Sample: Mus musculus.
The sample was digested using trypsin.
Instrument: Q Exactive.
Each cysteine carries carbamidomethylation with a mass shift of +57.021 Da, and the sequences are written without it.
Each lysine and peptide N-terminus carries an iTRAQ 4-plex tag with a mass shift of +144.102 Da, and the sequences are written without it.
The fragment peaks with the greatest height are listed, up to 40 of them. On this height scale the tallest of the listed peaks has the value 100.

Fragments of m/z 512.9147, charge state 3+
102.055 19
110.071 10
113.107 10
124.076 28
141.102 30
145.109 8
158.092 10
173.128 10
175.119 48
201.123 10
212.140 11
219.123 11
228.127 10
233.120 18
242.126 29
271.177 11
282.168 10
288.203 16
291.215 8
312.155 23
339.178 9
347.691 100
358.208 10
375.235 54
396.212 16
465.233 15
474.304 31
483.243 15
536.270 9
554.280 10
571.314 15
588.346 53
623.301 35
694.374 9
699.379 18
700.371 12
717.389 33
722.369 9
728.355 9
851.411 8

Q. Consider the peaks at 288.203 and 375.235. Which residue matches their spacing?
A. The spacing comes out at 87.032. That corresponds to serine (S), residue mass 87.032.

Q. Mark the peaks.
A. imm E = 102.055 | imm H = 110.071 | intact tag = 145.109 | y1-NH3 = 158.092 | internal SL-CO = 173.128 | y1 = 175.119 | internal SL = 201.123 | b3-H2O^2 = 233.120 | b3^2 = 242.126 | y2-NH3 = 271.177 | b1 = 282.168 | y2 = 288.203 | b5-H3PO4^2 = 312.155 | y3-NH3 = 358.208 | y3 = 375.235 | b2 = 396.212 | b3-H2O = 465.233 | y4 = 474.304 | b3 = 483.243 | b4-H2O = 536.270 | b4 = 554.280 | y5-NH3 = 571.314 | y5 = 588.346 | b5-H3PO4 = 623.301 | y6-H2O = 699.379 | y6 = 717.389 | b6-H3PO4 = 722.369 | b7-H3PO4 = 851.411

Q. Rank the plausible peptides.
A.
- HNSAS[+79.9663]VENVSLR (very high)

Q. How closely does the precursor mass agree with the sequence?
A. The m/z should be 512.9144 in theory, so the error is +0.5 ppm.

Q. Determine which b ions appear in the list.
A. b1, b2, b3 and b4.